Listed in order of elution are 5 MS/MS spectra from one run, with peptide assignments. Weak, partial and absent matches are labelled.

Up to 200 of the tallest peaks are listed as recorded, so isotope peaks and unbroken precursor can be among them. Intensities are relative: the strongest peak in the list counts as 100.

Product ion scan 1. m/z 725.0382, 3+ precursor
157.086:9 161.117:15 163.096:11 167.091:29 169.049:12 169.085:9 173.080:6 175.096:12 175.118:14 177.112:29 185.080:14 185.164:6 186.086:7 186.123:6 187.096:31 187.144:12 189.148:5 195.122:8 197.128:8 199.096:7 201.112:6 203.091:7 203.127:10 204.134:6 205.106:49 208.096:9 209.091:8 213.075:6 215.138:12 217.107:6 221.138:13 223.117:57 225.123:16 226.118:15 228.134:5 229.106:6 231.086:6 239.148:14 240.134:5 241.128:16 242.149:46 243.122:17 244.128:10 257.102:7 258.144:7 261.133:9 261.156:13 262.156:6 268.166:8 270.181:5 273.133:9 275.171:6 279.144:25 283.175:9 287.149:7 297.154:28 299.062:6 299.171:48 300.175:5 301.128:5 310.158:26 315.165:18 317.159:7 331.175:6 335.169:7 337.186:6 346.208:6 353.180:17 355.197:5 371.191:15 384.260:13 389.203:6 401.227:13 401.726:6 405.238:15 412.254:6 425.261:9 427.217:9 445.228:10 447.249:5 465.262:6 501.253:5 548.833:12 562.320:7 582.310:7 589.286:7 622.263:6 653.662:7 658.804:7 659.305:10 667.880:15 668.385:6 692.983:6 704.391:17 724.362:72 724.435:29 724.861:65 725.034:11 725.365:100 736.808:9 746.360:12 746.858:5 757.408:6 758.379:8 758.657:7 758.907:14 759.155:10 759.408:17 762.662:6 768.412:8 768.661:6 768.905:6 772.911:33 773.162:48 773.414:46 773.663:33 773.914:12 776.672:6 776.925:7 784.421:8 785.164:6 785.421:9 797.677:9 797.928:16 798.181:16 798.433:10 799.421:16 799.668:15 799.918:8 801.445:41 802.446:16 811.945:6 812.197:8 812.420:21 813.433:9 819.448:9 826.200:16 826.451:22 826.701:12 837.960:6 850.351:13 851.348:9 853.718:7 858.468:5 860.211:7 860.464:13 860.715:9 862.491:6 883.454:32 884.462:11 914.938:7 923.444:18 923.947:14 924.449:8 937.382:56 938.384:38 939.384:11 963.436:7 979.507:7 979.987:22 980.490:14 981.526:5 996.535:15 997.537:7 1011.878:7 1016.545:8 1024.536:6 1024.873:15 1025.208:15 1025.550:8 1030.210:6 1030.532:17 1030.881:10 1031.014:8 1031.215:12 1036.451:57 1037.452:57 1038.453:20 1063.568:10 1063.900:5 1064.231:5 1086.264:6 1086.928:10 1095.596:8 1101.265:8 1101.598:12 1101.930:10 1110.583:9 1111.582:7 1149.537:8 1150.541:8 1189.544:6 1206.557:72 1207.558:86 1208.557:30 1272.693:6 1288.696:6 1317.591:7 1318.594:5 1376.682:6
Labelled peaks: 175.12 -> y1 +R, 425.26 -> y3 +HI, 562.32 -> y4 +H, 812.42 -> y6 +SY, 883.45 -> y7 +A, 996.54 -> y8 +I, 1110.58 -> y9 +N, 1376.68 -> y11 +EH, 746.36 -> y12++ +D, 923.44 -> y13++ +K(+226.08), 979.99 -> y14++ +I, 653.66 -> y14+++, 215.14 -> b2 +LT, 589.29 -> b8++, 979.51 -> y8-NH3, 914.94 -> y13-NH3++, 197.13 -> b2-H2O, 187.14 -> a2, 725.03 -> prec+++, 746.86 -> y12++ isotope, 884.46 -> y7 isotope, 923.95 -> y13++ isotope, 924.45 -> y13++ 2nd isotope, 980.49 -> y14++ isotope, 997.54 -> y8 isotope, 1111.58 -> y9 isotope
Possible peptides:
#1 LTIK(+226.08)DEHNIASYHHIR - 0.40

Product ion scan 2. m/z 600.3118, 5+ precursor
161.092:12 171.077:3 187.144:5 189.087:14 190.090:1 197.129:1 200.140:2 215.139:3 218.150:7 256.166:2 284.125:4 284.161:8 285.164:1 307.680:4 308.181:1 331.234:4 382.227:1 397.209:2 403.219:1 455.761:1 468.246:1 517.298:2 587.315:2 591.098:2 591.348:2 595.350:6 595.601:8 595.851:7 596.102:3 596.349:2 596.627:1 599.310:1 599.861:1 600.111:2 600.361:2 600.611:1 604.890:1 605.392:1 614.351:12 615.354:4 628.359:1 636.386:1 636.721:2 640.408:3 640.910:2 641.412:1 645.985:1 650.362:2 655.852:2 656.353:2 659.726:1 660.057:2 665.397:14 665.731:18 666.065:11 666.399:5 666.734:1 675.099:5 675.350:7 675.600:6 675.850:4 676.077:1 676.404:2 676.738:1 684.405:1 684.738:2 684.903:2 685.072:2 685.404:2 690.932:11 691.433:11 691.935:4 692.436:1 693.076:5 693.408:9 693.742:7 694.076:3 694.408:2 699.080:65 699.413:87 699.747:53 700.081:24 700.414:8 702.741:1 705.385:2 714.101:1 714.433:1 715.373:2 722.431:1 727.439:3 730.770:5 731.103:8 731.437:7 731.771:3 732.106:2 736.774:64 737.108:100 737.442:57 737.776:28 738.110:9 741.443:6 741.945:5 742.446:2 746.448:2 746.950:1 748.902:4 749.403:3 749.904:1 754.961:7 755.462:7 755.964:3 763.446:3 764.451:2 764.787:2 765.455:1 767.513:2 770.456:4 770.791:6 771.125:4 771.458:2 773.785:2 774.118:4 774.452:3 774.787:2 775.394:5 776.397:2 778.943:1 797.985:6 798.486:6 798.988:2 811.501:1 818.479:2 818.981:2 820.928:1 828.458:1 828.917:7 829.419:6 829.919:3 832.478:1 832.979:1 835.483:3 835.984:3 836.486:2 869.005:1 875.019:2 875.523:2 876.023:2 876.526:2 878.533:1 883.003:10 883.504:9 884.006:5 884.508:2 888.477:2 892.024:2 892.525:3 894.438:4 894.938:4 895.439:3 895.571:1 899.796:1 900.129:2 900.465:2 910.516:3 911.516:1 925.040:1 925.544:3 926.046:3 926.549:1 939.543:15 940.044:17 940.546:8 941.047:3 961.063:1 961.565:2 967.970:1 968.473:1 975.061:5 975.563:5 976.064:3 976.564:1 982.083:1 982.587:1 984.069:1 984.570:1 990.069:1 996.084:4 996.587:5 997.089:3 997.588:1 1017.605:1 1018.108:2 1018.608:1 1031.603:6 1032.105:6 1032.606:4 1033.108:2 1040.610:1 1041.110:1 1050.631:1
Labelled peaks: 655.85 -> y11++, 705.39 -> y12++ +V, 748.90 -> y13++ +S, 828.92 -> y14++ +C(+57.02), 894.44 -> y15++ +M, 596.63 -> y15+++, 967.97 -> y16++ +F, 899.80 -> y23+++, 397.21 -> b4, 600.11 -> prec^5, 656.35 -> y11++ isotope, 749.40 -> y13++ isotope, 749.90 -> y13++ 2nd isotope, 829.42 -> y14++ isotope, 829.92 -> y14++ 2nd isotope, 894.94 -> y15++ isotope, 895.44 -> y15++ 2nd isotope, 900.13 -> y23+++ isotope, 900.47 -> y23+++ 2nd isotope, 968.47 -> y16++ isotope
Possible peptides:
#1 ADLPGRPLELFMC(+57.02)SVLKRQGYGEGFR isolated at M+1 - 0.90
Modified residues: carbamidomethylation on C13; Chemical formula: C133H210N38O37S2; Theoretical neutral mass: 2995.5161 Da; Protein match: small monomeric GTPase (Sar1, Q9VD29); Stretches of unproven order: A1-L3, G5-L10, L16-R26

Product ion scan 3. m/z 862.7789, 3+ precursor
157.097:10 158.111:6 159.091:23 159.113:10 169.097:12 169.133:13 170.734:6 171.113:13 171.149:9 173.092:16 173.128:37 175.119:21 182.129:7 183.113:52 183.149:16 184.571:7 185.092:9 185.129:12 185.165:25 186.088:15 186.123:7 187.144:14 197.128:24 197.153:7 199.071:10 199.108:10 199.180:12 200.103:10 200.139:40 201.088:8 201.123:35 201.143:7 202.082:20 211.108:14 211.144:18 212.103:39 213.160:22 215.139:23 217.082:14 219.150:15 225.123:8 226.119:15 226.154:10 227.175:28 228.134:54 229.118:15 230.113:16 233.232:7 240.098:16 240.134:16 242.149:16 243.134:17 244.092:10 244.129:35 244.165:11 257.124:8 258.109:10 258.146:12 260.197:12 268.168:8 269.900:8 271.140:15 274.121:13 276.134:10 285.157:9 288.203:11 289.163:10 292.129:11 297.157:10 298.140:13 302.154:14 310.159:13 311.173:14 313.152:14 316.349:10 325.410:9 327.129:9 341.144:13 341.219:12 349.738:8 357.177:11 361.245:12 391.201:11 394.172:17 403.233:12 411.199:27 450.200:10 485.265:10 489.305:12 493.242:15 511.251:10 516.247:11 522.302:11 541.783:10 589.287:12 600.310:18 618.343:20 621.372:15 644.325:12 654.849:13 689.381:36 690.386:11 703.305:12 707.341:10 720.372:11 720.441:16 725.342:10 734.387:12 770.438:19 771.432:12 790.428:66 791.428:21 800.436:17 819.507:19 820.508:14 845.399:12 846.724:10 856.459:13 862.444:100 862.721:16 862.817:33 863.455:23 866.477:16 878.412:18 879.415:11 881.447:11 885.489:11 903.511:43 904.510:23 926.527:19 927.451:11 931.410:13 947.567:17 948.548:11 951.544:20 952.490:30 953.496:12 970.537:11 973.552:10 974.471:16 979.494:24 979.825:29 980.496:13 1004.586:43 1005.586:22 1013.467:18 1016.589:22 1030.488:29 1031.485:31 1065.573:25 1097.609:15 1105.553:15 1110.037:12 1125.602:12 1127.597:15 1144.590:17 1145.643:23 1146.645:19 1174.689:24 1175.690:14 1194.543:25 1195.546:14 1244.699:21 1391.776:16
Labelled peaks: 260.20 -> y2 +LK, 361.25 -> y3 +T, 489.31 -> y4 +Q, 618.34 -> y5 +E, 689.38 -> y6 +A, 790.43 -> y7 +T, 903.51 -> y8 +L, 1016.59 -> y9 +L, 1145.64 -> y10 +E, 1244.70 -> y11 +V, 1391.78 -> y12 +F, 228.13 -> b2 +VQ, 1031.49 -> b10, 1194.54 -> b11 +Y, 211.11 -> b2-NH3, 311.17 -> b3-H2O, 1013.47 -> b10-H2O, 200.14 -> a2, 862.44 -> prec+++, 257.12 -> GAQ internal, 201.14 -> a2 isotope, 690.39 -> y6 isotope, 791.43 -> y7 isotope, 904.51 -> y8 isotope, 1146.65 -> y10 isotope, 1195.55 -> b11 isotope
Possible peptides:
#1 VQTMGAQESVYFVELLTAEQTLK isolated at M+1 - 0.99
Modified residues: none; Chemical formula: C115H185N27O38S; Theoretical neutral mass: 2584.3095 Da; Protein match: LD45607p (CG31879, Q7KTG0); Stretches of unproven order: V1-Q2, T3-V10, L22-K23

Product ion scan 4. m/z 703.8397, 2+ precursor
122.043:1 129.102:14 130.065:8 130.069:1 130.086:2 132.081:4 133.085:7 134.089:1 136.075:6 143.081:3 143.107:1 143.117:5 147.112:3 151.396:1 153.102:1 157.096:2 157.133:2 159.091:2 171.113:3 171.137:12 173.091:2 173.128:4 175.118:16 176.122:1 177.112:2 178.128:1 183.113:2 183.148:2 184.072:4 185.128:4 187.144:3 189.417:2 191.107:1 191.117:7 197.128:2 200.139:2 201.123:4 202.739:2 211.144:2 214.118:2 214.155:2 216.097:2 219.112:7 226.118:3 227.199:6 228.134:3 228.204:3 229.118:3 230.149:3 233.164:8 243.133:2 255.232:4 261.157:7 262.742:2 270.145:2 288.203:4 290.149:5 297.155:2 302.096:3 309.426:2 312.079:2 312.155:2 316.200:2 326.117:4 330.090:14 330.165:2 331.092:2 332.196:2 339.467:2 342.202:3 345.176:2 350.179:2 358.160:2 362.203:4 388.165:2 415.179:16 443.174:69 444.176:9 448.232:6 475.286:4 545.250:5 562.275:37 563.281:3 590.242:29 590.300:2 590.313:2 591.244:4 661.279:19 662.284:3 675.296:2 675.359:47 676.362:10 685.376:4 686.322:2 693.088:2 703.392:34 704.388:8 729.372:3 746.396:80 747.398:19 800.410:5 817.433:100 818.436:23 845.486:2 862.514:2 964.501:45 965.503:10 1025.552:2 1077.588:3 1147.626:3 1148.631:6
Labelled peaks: 175.12 -> y1 +R, 288.20 -> y2 +I, 448.23 -> y3 +C(+57.02), 562.28 -> y4 +N, 675.36 -> y5 +L, 746.40 -> y6 +A, 817.43 -> y7 +A, 964.50 -> y8 +F, 1077.59 -> y9 +L, 330.09 -> b2 +C(+39.99)W, 443.17 -> b3 +L, 590.24 -> b4 +F, 661.28 -> b5 +A, 545.25 -> y4-NH3, 729.37 -> y6-NH3, 800.41 -> y7-NH3, 312.08 -> b2-H2O, 302.10 -> a2, 415.18 -> a3, 143.08 -> AA internal, 157.13 -> AL-CO internal, 185.13 -> AL internal, 191.12 -> FA-CO internal, 200.14 -> LN-CO internal, 219.11 -> FA internal, 228.13 -> LN internal, 233.16 -> LF-CO internal, 261.16 -> LF internal, 290.15 -> FAA internal, 332.20 -> LFA internal, 388.17 -> LNC(+57.02) internal, 159.09 -> imm W, 176.12 -> y1 isotope, 331.09 -> b2 isotope, 444.18 -> b3 isotope, 563.28 -> y4 isotope, 591.24 -> b4 isotope, 662.28 -> b5 isotope, 676.36 -> y5 isotope, 747.40 -> y6 isotope, 818.44 -> y7 isotope, 965.50 -> y8 isotope
Possible peptides:
#1 C(+39.99)WLFAALNC(+57.02)IR - 0.75

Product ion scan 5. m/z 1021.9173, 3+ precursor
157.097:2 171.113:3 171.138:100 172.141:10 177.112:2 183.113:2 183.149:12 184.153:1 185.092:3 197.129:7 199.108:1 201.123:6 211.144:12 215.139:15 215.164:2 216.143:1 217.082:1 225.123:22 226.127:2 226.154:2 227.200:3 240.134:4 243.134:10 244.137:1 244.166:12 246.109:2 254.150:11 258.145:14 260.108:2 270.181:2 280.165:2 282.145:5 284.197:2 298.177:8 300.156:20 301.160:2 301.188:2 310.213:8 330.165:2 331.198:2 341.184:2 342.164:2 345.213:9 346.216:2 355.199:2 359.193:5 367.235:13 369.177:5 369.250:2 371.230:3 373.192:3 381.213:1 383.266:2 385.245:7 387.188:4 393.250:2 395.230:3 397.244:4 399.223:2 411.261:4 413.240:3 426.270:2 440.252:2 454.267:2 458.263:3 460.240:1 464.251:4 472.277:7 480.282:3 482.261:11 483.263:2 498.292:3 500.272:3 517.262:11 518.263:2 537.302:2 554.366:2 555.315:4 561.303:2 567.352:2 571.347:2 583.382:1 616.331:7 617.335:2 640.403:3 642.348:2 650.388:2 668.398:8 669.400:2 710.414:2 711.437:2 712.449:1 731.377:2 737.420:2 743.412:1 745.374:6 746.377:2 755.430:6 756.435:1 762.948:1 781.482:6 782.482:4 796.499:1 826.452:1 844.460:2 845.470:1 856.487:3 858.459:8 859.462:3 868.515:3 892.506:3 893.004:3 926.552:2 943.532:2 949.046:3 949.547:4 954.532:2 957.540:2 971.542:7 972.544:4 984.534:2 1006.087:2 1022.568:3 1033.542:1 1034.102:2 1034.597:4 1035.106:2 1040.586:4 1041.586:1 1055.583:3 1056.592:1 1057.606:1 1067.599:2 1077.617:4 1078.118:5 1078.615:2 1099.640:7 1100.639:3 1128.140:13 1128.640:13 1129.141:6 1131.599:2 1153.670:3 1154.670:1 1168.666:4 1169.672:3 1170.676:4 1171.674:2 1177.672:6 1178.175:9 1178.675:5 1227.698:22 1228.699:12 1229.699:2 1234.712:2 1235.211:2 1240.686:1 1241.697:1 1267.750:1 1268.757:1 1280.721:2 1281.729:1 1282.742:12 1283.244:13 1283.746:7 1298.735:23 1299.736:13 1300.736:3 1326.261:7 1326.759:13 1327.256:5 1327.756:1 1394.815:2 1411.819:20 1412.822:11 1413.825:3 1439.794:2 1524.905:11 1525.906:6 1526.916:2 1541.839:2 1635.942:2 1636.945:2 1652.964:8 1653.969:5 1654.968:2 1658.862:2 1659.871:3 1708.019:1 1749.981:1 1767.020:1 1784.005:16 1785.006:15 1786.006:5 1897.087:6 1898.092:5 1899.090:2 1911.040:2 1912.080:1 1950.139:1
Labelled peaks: 244.17 -> y2 +PK, 345.21 -> y3 +T, 460.24 -> y4 +D, 517.26 -> y5 +G, 616.33 -> y6 +V, 745.37 -> y7 +E, 373.19 -> y7++, 858.46 -> y8 +I, 971.54 -> y9 +I, 1099.64 -> y10 +K, 1170.68 -> y11 +A, 1227.70 -> y12 +G, 1298.74 -> y13 +A, 1411.82 -> y14 +L, 1524.91 -> y15 +L, 762.95 -> y15++, 1652.96 -> y16 +Q, 1784.01 -> y17 +M, 892.51 -> y17++, 1897.09 -> y18 +I, 949.05 -> y18++, 1034.10 -> y20++ +GL, 1077.62 -> y21++ +S, 1128.14 -> y22++ +T, 1177.67 -> y23++ +V, 1282.74 -> y25++ +PI, 1326.26 -> y26++ +S, 243.13 -> b2 +EL, 300.16 -> b3 +G, 413.24 -> b4 +I, 500.27 -> b5 +S, 710.41 -> b7 +PI, 226.15 -> y2-H2O, 1280.72 -> y13-H2O, 1635.94 -> y16-NH3, 1168.67 -> y23-H2O++, 225.12 -> b2-H2O, 282.15 -> b3-H2O, 395.23 -> b4-H2O, 482.26 -> b5-H2O, 215.14 -> a2, 385.25 -> a4, 472.28 -> a5, 157.10 -> VG internal, 171.11 -> LG internal, 183.11 -> IS-H2O internal, 183.15 -> PI-CO internal, 185.09 -> SP internal, 199.11 -> TP internal, 201.12 -> IS internal, 211.14 -> PI internal, 217.08 -> DT internal, 240.13 -> GIS-H2O internal, 246.11 -> TSG internal, 258.15 -> GIS internal, 260.11 -> MQ internal, 280.17 -> ISP-H2O internal, 284.20 -> LGI internal, 298.18 -> ISP internal, 310.21 -> PIV internal, 355.20 -> GISP internal, 359.19 -> TSGL internal, 371.23 -> LGIS internal, 397.24 -> SPIV internal, 399.22 -> IEVG internal, 411.26 -> ISPI internal, 426.27 -> QLLA internal, 498.29 -> PIVTS internal, 555.32 -> PIVTSG internal, 184.15 -> PI-CO internal isotope, 216.14 -> a2 isotope, 226.13 -> b2-H2O isotope, 244.14 -> b2 isotope, 301.16 -> b3 isotope, 346.22 -> y3 isotope, 483.26 -> b5-H2O isotope, 518.26 -> y5 isotope, 617.34 -> y6 isotope, 746.38 -> y7 isotope, 859.46 -> y8 isotope, 893.00 -> y17++ isotope, 949.55 -> y18++ isotope, 972.54 -> y9 isotope, 1034.60 -> y20++ isotope, 1035.11 -> y20++ 2nd isotope, 1078.12 -> y21++ isotope, 1078.62 -> y21++ 2nd isotope, 1100.64 -> y10 isotope, 1128.64 -> y22++ isotope, 1129.14 -> y22++ 2nd isotope, 1171.67 -> y11 isotope, 1178.18 -> y23++ isotope, 1178.68 -> y23++ 2nd isotope, 1228.70 -> y12 isotope, 1229.70 -> y12 2nd isotope, 1281.73 -> y13-H2O isotope, 1283.24 -> y25++ isotope, 1283.75 -> y25++ 2nd isotope, 1299.74 -> y13 isotope, 1300.74 -> y13 2nd isotope, 1326.76 -> y26++ isotope, 1327.26 -> y26++ 2nd isotope, 1327.76 -> y26++ 3rd isotope, 1412.82 -> y14 isotope, 1413.83 -> y14 2nd isotope, 1525.91 -> y15 isotope, 1526.92 -> y15 2nd isotope, 1636.95 -> y16-NH3 isotope, 1653.97 -> y16 isotope, 1654.97 -> y16 2nd isotope, 1785.01 -> y17 isotope, 1786.01 -> y17 2nd isotope, 1898.09 -> y18 isotope, 1899.09 -> y18 2nd isotope
Possible peptides:
#1 ELGISPIVTSGLIMQLLAGAKIIEVGDTPK - 0.99
Modified residues: none; Chemical formula: C138H239N33O42S; Theoretical neutral mass: 3062.7301 Da; Error: -0.0 ppm; Stretches of unproven order: E1-L2, P6-I7, G11-L12, P29-K30

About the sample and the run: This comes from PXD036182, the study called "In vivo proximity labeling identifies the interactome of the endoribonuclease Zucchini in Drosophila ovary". The sample originates from Drosophila melanogaster. TurboID proximity labeling in Drosophila ovaries was used to map the proximal proteome of the piRNA biogenesis endoribonuclease Zucchini (Zuc). Biotinylated peptides from ovaries expressing Zuc-TurboID were compared with a control TurboID construct, here a nuclear export signal (NES) TurboID. The protease here was trypsin. Acquisition: HCD on Orbitrap Eclipse.